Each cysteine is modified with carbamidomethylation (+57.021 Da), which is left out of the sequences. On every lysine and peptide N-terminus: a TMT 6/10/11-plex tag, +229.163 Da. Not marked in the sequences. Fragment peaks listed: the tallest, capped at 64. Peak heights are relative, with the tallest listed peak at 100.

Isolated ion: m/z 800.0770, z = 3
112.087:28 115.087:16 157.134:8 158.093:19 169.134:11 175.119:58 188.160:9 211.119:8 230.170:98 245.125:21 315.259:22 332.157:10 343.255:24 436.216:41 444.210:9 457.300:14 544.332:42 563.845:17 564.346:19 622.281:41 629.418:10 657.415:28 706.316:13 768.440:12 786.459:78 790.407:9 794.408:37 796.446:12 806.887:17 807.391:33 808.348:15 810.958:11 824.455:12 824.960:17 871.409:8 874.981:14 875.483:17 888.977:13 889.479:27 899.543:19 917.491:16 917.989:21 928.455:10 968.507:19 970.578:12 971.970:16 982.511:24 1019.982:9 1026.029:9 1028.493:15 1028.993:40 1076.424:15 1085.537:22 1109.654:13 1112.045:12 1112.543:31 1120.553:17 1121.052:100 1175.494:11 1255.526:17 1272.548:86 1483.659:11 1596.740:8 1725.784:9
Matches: {"INSIELARPVD[-18.0106]GNGEGESSSR": "fairly confident"}
Chemical formula: C96[13C]4H165N30[15N]O37
Theoretical neutral mass: 2397.2087 Da
Explained intensity: 67%
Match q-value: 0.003
Species: Drosophila melanogaster
Precursor neutral mass: 2397.209 Da
Annotated peaks: 230.170 = cleaved tag, 1272.548 = y13, 786.459 = b5, 175.119 = y1, 544.332 = b3, 622.281 = y6, 436.216 = y4, 794.408 = parent-NH3+++, 657.415 = b4, 112.087 = imm(R-NH3), 889.479 = b15++ 13C, 343.255 = b1, 315.259 = a1, 245.125 = y2-NH3, 917.989 = b16++ 13C, 564.346 = b8++ 13C, 899.543 = b6, 158.093 = y1-NH3, 563.845 = b8++, 1255.526 = y13-NH3, 824.960 = b14++ 13C, 806.887 = y16++, 917.491 = b16++, 1028.493 = y20++, 808.348 = y8, 1076.424 = y11, 457.300 = b2, 1109.654 = b8-NH3, 888.977 = b15++, 706.316 = y14-NH3++, 824.455 = b14++, 768.440 = b5-H2O, 970.578 = b7, 1175.494 = y12, 629.418 = a4, 332.157 = y3-NH3, 1019.982 = y20-NH3++, 444.210 = int NSIE, 871.409 = y17++

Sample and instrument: Sample from Drosophila melanogaster. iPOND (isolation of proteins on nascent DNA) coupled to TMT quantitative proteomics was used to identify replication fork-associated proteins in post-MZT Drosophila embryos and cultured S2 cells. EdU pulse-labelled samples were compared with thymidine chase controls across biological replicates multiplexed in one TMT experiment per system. Recorded for this sample: extract: iPOND streptavidin pull-down of EdU-labelled nascent chromatin; multiplexed conditions: EdU pulse and thymidine chase replicates. The protease here was trypsin. Fragmentation = HCD.